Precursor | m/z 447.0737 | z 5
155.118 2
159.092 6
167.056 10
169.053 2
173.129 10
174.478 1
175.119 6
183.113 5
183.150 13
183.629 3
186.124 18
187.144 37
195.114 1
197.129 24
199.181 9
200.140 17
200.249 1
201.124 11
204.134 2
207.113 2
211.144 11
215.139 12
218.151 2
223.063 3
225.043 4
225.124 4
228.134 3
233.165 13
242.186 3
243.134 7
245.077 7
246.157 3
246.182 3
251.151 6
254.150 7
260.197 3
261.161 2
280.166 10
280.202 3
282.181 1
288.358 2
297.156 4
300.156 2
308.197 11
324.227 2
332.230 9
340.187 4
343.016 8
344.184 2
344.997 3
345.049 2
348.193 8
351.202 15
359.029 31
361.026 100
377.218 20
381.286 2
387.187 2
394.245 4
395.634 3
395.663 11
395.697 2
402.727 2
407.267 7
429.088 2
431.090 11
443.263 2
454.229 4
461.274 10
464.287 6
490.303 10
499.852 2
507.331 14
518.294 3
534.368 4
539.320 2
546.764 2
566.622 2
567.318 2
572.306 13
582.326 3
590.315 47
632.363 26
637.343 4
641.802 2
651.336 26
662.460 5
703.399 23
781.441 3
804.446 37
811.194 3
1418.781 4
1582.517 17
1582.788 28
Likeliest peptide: AKPPIIIKPLENITIEEGKK
P(correct): 0.90
Alternative assignments: none in contention
Modified residues: none
Formula: C103H179N25O29
Theoretical neutral mass: 2230.3301 Da
Error: +0.9 ppm
Matched intensity: 30%
Precursor neutral mass: 2230.332 Da
Fragment assignments: 590.315 is y5, 804.446 is y7, 703.399 is y6, 377.218 is b4-NH3, 200.140 is b2, 507.331 is b5, 572.306 is y5-H2O, 308.197 is int. PPI, 280.166 is b3-NH3, 490.303 is b5-NH3, 461.274 is y4, 332.230 is y3, 662.460 is int. PPIIIK, 183.113 is b2-NH3, 534.368 is int. PPIII, 394.245 is b4, 454.229 is int. PLEN, 340.187 is int. PLE, 567.318 is int. PLENI, 324.227 is int. PII, 443.263 is y4-H2O, 344.184 is int. TIE, 402.727 is y7 2+

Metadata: The sample material stems from Schistosoma mansoni. The study maps the proteins of the esophagus and gut of adult Schistosoma mansoni to find vaccine candidates targeted by protective immunity. Dissected esophageal fragments and male heads were compared by shotgun proteomics with the posterior third of the male body, used as a reference proteome for relative quantification. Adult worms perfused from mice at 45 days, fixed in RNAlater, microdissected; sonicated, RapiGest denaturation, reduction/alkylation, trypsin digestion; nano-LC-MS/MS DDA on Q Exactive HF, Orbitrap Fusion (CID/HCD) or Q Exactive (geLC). Proteins were proteolysed with trypsin.